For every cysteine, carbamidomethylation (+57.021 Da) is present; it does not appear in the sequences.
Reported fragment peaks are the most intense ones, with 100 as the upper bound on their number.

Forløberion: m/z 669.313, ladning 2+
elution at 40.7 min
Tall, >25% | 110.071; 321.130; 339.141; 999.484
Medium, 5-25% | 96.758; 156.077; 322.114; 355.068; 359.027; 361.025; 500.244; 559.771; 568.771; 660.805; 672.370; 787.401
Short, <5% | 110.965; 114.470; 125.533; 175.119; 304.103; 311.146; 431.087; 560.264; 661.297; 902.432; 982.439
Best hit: SNHPDDLQAANR, 99%
Modifications: none; Molecular formula: C53H84N20O21; Calculated monoisotopic mass: 1336.6120 Da; Cleavages seen: 6 of 11; Measured neutral mass: 1336.611 Da; Stretches of unproven order: S1-N2, L7-N11
Annotation: 999.484 (y9), 110.071 (immonium H), 321.130 (b3-H2O), 339.141 (b3), 559.771 (y10-H2O++), 568.771 (y10++), 322.114 (b3-NH3), 500.244 (y9++), 672.370 (y6), 660.805 (prec-NH3++), 787.401 (y7), 902.432 (y8), 175.119 (y1), 560.264 (y10-NH3++), 311.146 (a3)

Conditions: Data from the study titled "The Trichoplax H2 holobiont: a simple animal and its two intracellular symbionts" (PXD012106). Sample: Trichoplax sp. H2. Sample conditions: material: whole animals. Cleavage enzyme: trypsin. Fragmentation by HCD; spectra measured on Q Exactive.